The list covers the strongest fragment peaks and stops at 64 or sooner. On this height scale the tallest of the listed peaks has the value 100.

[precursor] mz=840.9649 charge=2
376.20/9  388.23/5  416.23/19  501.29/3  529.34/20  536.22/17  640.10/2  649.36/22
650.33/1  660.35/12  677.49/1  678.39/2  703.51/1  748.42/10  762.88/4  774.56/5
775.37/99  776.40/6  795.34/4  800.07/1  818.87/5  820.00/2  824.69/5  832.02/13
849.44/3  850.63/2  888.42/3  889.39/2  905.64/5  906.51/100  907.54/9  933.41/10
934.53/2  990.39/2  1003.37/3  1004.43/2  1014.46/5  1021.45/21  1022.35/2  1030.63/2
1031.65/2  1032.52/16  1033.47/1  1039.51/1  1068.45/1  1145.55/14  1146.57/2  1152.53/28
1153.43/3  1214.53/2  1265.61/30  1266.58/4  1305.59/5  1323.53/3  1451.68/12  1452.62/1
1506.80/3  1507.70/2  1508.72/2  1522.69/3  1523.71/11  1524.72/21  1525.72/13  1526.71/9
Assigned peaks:
y1+ 376.20
y2+ 536.22
y3+ 649.36
y4+ 748.42
y5+ 849.44
y6+ 906.51
y7+ 1021.45
y8+ 1152.53
y9+ 1265.61
b1+ 416.23
b2+ 529.34
b3+ 660.35
b4+ 775.37
b6+ 933.41
b7+ 1032.52
b8+ 1145.55
b9+ 1305.59
y6-H2O+ 888.42
y7-H2O+ 1003.37
b7-H2O+ 1014.46
a1+ 388.23
a2+ 501.29
parent-H2O++ 832.02
y3+ 13C 650.33
b4+ 13C 776.40
y5+ 13C 850.63
y6+ 13C 907.54
b6+ 13C 934.53
y7+ 13C 1022.35
b7+ 13C 1033.47
b8+ 13C 1146.57
y8+ 13C 1153.43
y9+ 13C 1266.58
Candidate peptides:
1. (+229.16)-WLMDGTVLC(+57.02)K(+229.16) [firm]
Calculated mass: 1679.9145 Da
Precursor error: +0.5 ppm
Intensity explained: 79%
Bond coverage: 9 of 9
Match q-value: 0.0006
From protein: Transgelin-3 (TAGLN3, Q9UI15)
Residues: 55-64
Precursor neutral mass: 1679.915 Da

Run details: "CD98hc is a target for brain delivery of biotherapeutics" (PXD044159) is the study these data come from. The sample was prepared from Homo sapiens. Proteins were cut into peptides with trypsin. Mass spectrometer Orbitrap Fusion, fragmentation CID. The fragment scans are low resolution (about ±0.5 m/z).